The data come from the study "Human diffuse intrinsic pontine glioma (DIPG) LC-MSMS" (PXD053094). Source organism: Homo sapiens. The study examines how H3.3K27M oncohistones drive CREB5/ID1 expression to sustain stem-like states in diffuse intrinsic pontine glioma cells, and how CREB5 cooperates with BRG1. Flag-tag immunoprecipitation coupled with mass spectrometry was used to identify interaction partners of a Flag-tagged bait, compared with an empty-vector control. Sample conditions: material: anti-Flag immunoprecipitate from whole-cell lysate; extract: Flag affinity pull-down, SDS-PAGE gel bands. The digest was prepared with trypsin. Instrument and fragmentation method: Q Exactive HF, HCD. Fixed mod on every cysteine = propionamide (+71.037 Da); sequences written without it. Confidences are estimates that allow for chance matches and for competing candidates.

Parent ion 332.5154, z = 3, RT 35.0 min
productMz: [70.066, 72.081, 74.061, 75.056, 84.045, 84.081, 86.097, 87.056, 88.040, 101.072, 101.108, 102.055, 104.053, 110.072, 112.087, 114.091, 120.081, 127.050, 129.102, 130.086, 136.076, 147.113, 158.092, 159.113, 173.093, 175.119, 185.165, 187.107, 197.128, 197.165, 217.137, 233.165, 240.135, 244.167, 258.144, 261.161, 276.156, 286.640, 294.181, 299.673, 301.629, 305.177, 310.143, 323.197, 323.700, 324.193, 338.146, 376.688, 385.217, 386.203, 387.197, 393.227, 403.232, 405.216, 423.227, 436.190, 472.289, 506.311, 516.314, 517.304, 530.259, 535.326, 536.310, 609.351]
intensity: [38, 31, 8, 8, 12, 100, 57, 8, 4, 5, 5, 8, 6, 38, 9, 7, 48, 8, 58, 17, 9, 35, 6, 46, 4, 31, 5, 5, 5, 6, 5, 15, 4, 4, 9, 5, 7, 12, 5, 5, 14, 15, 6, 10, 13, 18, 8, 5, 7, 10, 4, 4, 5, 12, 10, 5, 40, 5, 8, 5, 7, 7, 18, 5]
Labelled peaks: 86.10: L/I immonium, 159.11: a2, 472.29: y4, 110.07: H immonium, 70.07: P immonium, 175.12: y1, 72.08: V immonium, 305.18: y5 2+, 405.22: y7 2+, 84.05: E-H2O immonium, 258.14: b3, 112.09: R-NH3 immonium, 338.15: internal AEH, 102.06: E immonium, 158.09: y1-NH3, 187.11: b2, 609.35: y5, 240.14: b3-H2O
What it could be:
1. SVAEHPLSR 0.99
Formula: C42H70N14O14 | Monoisotopic mass: 994.5196 Da | Mass error: +4.8 ppm | Backbone bonds with an ion: 5 of 8 | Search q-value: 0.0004 | Protein: Nucleolar pre-ribosomal-associated protein 1 (URB1, O60287) | Species: Homo sapiens